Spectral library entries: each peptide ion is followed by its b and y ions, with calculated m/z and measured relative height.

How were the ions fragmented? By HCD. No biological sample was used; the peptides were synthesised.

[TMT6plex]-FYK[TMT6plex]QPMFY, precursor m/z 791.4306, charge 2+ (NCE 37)
{182.081, 30} y1
{329.150, 100} y2
{377.239, 330} b1
{513.313, 999} b4++
{540.302, 190} b2
{557.243, 50} y4
{561.839, 220} b5++
{627.359, 529} b6++
{700.894, 160} b7++
{897.560, 150} b3
{1025.618, 190} b4
{1042.559, 80} y6
{1205.623, 100} y7

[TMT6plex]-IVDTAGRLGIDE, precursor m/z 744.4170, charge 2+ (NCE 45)
{148.060, 100} y1
{263.087, 340} y2
{343.254, 999} b1
{442.323, 350} b2
{471.782, 120} b7++
{528.324, 30} b8++
{546.277, 30} y5
{556.835, 60} b9++
{557.350, 929} b3
{658.397, 480} b4
{670.890, 80} b11++
{702.378, 50} y6
{729.434, 270} b5
{759.400, 80} y7
{786.456, 170} b6
{830.437, 90} y8
{931.484, 529} y9
{1046.511, 100} y10
{1112.662, 40} b9
{1145.580, 120} y11

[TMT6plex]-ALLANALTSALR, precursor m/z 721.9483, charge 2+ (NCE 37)
{175.119, 779} y1
{288.203, 90} y2
{301.207, 999} b1
{359.240, 30} y3
{414.291, 929} b2
{446.272, 110} y4
{527.375, 639} b3
{547.320, 110} y5
{598.413, 360} b4
{660.404, 120} y6
{712.456, 440} b5
{731.441, 260} y7
{783.493, 679} b6
{845.484, 360} y8
{896.577, 300} b7
{916.521, 739} y9
{997.624, 140} b8
{1029.605, 689} y10
{1084.656, 100} b9
{1142.689, 669} y11
{1155.693, 110} b10

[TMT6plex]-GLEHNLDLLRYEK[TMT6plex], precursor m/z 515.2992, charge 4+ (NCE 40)
{253.163, 30} y2++
{287.192, 140} b1
{333.692, 320} b4++
{334.694, 20} y3++
{376.276, 140} y1
{390.714, 190} b5++
{400.276, 320} b2
{412.745, 30} y4++
{447.256, 20} b6++
{469.287, 70} y5++
{504.769, 100} b7++
{505.318, 70} y2
{510.626, 10} y10+++
{525.829, 380} y6++
{529.318, 999} b3
{561.311, 10} b8++
{583.343, 240} y7++
{639.885, 240} y8++
{666.377, 90} b4
{668.382, 180} y3
{696.906, 290} y9++
{765.435, 40} y10++
{780.420, 20} b5
{1121.615, 40} b8
{1234.699, 20} b9

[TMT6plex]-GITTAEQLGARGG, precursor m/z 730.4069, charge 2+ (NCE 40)
{133.061, 20} y2
{287.192, 999} b1
{289.162, 130} y3
{360.199, 80} y4
{400.276, 490} b2
{417.220, 210} y5
{501.323, 330} b3
{530.305, 150} y6
{602.371, 539} b4
{658.363, 490} y7
{664.380, 110} b11++
{673.408, 649} b5
{787.406, 120} y8
{802.451, 679} b6
{858.443, 200} y9
{930.509, 509} b7
{959.490, 190} y10
{1060.538, 260} y11
{1100.615, 80} b9
{1171.652, 60} b10
{1173.622, 120} y12

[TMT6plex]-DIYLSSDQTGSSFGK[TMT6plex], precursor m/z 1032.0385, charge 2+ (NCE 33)
{345.197, 734} b1
{376.276, 336} y1
{433.297, 406} y2
{458.281, 624} b2
{580.366, 195} y3
{621.345, 780} b3
{667.398, 219} y4
{734.429, 539} b4
{754.430, 125} y5
{811.451, 297} y6
{821.461, 265} b5
{908.493, 86} b6
{912.499, 219} y7
{1023.520, 999} b7
{1040.557, 343} y8
{1151.578, 70} b8
{1155.584, 78} y9
{1242.616, 164} y10
{1252.626, 47} b9
{1329.648, 273} y11
{1442.732, 148} y12
{1605.796, 70} y13

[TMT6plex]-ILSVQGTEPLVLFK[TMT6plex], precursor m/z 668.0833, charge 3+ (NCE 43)
{343.254, 320} b1
{376.276, 689} y1
{456.338, 300} b2
{473.320, 539} y6++
{523.344, 999} y2
{543.370, 749} b3
{636.428, 749} y3
{642.439, 559} b4
{735.497, 360} y4
{770.497, 360} b5
{827.519, 240} b6
{848.581, 70} y5
{928.567, 140} b7
{945.633, 210} y6
{1057.609, 260} b8

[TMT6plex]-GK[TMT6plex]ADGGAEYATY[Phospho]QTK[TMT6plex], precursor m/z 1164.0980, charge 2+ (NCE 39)
{287.192, 40} b1
{376.276, 509} y1
{477.323, 370} y2
{572.822, 60} b8++
{605.382, 210} y3
{644.450, 270} b2
{654.353, 50} b9++
{689.872, 70} b10++
{715.487, 110} b3
{740.396, 80} b11++
{830.514, 999} b4
{848.412, 120} y4
{861.911, 20} b12++
{887.535, 70} b5
{925.940, 20} b13++
{944.557, 90} b6
{949.459, 120} y5
{1015.594, 90} b7
{1020.496, 90} y6
{1144.636, 180} b8
{1183.560, 80} y7
{1307.700, 80} b9
{1312.602, 10} y8
{1378.737, 60} b10
{1497.682, 100} y11

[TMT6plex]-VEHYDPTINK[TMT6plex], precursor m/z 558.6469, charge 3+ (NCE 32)
{298.174, 211} b3++
{329.239, 38} b1
{376.276, 115} y1
{379.705, 58} b4++
{401.255, 192} y5++
{437.219, 999} b5++
{458.281, 269} b2
{490.319, 596} y2
{536.269, 96} b7++
{595.340, 384} b3
{603.403, 384} y3
{704.450, 250} y4
{758.403, 173} b4
{801.503, 596} y5
{873.430, 596} b5
{916.530, 96} y6